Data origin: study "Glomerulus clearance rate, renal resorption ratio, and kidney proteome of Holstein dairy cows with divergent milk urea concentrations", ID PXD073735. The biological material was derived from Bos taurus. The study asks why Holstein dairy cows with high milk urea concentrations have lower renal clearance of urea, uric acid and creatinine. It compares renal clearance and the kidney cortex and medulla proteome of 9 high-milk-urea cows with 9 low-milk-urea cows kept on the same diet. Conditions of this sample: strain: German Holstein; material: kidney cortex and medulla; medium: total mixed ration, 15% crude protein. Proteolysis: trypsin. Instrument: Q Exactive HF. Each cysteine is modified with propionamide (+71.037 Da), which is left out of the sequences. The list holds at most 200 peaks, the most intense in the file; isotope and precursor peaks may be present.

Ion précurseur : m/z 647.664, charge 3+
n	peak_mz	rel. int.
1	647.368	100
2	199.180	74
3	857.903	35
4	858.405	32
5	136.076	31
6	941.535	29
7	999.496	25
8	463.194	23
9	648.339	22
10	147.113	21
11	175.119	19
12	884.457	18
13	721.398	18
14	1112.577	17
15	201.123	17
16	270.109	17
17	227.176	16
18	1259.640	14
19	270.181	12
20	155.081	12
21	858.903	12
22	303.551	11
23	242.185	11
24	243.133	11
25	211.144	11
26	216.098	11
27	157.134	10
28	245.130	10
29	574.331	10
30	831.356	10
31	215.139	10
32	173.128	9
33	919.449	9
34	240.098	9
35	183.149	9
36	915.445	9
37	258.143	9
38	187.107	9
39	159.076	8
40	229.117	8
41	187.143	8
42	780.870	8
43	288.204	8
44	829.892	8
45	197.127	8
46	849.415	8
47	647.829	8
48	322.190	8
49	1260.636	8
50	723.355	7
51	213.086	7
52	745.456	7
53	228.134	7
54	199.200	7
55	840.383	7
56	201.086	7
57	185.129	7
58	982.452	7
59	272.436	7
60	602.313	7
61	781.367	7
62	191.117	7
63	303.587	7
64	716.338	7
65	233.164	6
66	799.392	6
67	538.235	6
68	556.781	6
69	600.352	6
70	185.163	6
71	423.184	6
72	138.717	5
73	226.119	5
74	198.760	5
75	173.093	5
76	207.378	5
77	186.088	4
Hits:
1. LIGPDGEFLDYFGQNKK - secure, 99%
Modifications: none
Cleavages seen: 10 of 16
Protein match: Protein SCO1 homolog, mitochondrial (SCO1, A1A4J8)
Protein positions: 270-286
Species: Bos taurus
Specificity: one end was not made by the enzyme
Order not shown by the fragments: G3-P4, G6-E7, G13-K16
Labelled peaks:
136.08 → imm. Y
147.11 → y1+
199.18 → a2+
227.18 → b2+
270.11 → GPD internal
556.78 → y9++
574.33 → y5+
721.40 → y6+
723.36 → y12++
780.87 → y13++
781.37 → y13++ M+1
857.90 → y15++
858.41 → y15++ M+1
858.90 → y15++ M+2
884.46 → y7+
982.45 → y8-NH3+
999.50 → y8+
1112.58 → y9+
1259.64 → y10+
1260.64 → y10+ M+1